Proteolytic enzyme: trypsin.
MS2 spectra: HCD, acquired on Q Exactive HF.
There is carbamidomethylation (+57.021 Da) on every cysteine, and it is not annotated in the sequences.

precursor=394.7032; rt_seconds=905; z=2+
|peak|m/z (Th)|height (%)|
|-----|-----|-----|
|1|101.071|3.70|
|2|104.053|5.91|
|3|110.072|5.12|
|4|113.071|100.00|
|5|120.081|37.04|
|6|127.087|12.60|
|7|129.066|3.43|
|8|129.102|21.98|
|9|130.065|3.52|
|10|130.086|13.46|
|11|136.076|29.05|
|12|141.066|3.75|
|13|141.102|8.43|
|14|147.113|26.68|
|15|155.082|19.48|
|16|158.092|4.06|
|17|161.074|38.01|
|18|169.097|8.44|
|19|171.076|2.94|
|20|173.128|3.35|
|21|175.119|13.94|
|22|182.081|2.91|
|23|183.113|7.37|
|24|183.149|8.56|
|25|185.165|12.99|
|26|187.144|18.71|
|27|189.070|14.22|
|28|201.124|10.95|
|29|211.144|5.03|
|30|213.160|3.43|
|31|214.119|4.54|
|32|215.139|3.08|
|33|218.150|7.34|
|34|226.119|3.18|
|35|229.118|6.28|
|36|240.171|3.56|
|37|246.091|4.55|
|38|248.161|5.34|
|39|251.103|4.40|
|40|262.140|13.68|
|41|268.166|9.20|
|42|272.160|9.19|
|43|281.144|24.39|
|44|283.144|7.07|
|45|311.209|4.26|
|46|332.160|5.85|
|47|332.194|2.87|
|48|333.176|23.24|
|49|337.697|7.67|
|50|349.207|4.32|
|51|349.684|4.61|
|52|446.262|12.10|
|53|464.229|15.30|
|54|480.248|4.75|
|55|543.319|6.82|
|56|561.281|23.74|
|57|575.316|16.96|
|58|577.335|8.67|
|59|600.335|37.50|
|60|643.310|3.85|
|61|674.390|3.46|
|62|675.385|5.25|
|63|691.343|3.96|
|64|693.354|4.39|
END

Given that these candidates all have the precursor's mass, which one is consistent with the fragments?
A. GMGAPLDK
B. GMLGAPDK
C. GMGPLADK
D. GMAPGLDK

Final answer: C, GMGPLADK. Count of matched b and y ions: 7 for A, 4 for B, 9 for C and 4 for D.

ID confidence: very high
Labelled peaks: 161.074 a2, 600.335 y6, 147.113 y1, 333.176 y3, 129.102 y1-H2O, 189.070 b2, 262.140 y2, 130.086 y1-NH3, 446.262 y4, 268.166 internal GPL, 272.160 y5²⁺, 543.319 y5, 104.053 imm M, 246.091 b3